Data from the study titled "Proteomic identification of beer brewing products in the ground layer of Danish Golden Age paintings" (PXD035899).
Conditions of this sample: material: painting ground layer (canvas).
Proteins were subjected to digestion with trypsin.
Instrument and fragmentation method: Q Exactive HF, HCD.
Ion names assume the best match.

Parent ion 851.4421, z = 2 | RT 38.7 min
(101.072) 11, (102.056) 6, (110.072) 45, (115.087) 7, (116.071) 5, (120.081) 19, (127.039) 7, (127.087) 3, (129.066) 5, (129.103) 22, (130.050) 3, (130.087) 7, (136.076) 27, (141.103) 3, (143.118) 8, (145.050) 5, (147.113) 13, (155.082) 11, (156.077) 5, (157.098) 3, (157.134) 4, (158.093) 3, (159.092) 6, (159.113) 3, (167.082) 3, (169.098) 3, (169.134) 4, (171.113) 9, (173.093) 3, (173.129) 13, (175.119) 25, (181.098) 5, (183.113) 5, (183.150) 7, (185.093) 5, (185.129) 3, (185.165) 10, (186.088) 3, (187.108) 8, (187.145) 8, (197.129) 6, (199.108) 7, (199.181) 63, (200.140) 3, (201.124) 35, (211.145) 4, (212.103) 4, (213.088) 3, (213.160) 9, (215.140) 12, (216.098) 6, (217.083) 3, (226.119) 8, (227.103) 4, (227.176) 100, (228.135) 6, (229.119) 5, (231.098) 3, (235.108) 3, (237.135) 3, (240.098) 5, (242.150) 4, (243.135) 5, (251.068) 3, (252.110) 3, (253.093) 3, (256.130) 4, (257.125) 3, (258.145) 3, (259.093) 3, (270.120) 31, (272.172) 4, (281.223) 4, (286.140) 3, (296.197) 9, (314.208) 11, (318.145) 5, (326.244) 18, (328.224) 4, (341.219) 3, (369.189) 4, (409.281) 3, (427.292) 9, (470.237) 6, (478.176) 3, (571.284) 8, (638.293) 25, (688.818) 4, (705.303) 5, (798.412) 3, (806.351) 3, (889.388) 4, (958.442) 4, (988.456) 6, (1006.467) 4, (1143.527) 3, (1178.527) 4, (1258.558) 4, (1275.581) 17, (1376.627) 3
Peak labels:
| m/z | ion |
|---|---|
| 110.072 | imm H |
| 127.087 | PG-CO internal |
| 136.076 | imm Y |
| 155.082 | PG internal |
| 171.113 | TP-CO internal |
| 173.129 | VT-CO internal |
| 181.098 | TP-H2O internal |
| 183.113 | VT-H2O internal |
| 185.165 | LV-CO internal |
| 187.145 | LT-CO internal |
| 197.129 | LT-H2O internal |
| 199.108 | TP internal |
| 199.181 | a2 |
| 200.140 | NL-CO internal |
| 201.124 | VT internal |
| 213.160 | LV internal |
| 215.140 | LT internal |
| 227.176 | b2 |
| 228.135 | NL internal |
| 237.135 | VH internal |
| 252.110 | y2-H2O |
| 253.093 | y2-NH3 |
| 256.130 | TPG internal |
| 270.120 | y2 |
| 296.197 | LVT-H2O internal |
| 314.208 | LVT internal |
| 318.145 | PGY internal |
| 326.244 | b3 |
| 369.189 | y3 |
| 409.281 | b4-H2O |
| 427.292 | b4 |
| 470.237 | y4 |
| 478.176 | PGYC[+57.0215] internal |
| 571.284 | y5 |
| 638.293 | y11²⁺ |
| 688.818 | y12²⁺ |
| 705.303 | PGYC[+57.0215]NL internal |
| 798.412 | y7 |
| 958.442 | y8 |
| 1178.527 | y10 |
| 1258.558 | y11-NH3 |
| 1275.581 | y11 |
| 1376.627 | y12 |
Top hit: ILVTPGYC[+57.0215]NLTTVHN (confidence 99%)
Mods: carbamidomethylation on C8 | Calculated monoisotopic mass: 1700.8556 Da | Precursor mass error: +8.3 ppm | Precursor neutral mass: 1700.870 Da | Termini: one end was not made by the enzyme